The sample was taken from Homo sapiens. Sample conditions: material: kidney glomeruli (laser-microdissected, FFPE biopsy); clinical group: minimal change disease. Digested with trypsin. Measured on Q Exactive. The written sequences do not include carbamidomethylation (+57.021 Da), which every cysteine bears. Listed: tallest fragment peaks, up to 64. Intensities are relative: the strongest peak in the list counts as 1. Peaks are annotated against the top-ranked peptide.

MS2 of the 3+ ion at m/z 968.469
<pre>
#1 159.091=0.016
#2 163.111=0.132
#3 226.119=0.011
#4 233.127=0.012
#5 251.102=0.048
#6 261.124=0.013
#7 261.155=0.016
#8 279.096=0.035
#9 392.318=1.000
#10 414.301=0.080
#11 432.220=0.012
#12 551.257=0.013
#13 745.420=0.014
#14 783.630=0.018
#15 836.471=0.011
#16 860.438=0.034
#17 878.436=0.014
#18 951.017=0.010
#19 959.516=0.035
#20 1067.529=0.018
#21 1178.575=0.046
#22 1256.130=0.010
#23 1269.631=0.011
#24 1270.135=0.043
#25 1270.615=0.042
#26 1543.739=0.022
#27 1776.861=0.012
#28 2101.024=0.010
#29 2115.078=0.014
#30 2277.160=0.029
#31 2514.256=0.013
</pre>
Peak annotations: 261.155 [y2 +NK] | 432.220 [y4 +GN] | 745.420 [y7 +LTV] | 860.438 [y8 +D] | 959.516 [y9 +V] | 2115.078 [y19] | 1269.631 [y22++ +PYY] | 279.096 [b2 +N[+0.9840]Y] | 251.102 [a2]
Best match: N[+0.9840]YSPYYNTIDDLKDQIVDLTVGNNK
Conf.: 80%
Next best: NYSPYYN[+0.9840]TIDDLKDQIVDLTVGNNK, 5%
Too few site-determining ions to place the modification firmly.
Protein match: Keratin, type I cytoskeletal 9 (KRT9, P35527)
Position in protein: 200-224
Species: Homo sapiens
Measured neutral mass: 2902.385 Da